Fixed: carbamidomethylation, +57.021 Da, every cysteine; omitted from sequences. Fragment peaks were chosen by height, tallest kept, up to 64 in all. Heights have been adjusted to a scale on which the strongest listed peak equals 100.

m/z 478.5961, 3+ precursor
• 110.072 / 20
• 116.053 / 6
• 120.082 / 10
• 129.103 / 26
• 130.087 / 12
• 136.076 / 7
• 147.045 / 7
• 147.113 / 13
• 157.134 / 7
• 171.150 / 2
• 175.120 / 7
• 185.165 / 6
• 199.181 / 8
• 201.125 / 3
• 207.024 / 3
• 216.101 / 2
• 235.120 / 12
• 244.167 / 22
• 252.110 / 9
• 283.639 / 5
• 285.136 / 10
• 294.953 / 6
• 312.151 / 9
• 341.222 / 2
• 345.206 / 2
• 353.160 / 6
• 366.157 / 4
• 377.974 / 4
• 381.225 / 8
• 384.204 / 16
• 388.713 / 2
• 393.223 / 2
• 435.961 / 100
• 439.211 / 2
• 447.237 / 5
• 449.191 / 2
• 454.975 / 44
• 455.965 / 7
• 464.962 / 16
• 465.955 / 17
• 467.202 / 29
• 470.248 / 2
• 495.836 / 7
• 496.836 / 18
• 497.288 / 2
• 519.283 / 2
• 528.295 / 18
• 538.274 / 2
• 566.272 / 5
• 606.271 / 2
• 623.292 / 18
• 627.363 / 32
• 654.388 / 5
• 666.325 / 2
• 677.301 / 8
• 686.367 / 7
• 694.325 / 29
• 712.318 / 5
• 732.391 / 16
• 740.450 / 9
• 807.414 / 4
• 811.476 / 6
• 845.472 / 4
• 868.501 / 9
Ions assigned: y5 627.363; b7 694.325; b4 467.202; y1-H2O 129.103; y2 244.167; immonium H 110.072; y4 528.295; b6 623.292; internal-VFH 384.204; y1 147.113; internal-HP 235.120; y1-NH3 130.087; immonium F 120.082; internal-FH 285.136; b2 252.110; b6++ 312.151; y6 740.450; y8 868.501; y3 381.225; b7-NH3 677.301; y7 811.476; b3 353.160; b5 566.272; b5++ 283.639; b8 807.414; internal-VGAI 341.222; b6-NH3 606.271; internal-IVFH 497.288; b4-H2O 449.191; a5 538.274
Call: HNTNVGAIVFHPK
Est. probability: 0.99
Chemical formula: C65H100N20O17
Monoisotopic mass: 1432.7575 Da
Error: +6.2 ppm
Organism: Homo sapiens
Measured neutral mass: 1432.766 Da

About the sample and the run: The sample was prepared from Homo sapiens. MS2 fragmentation method: HCD.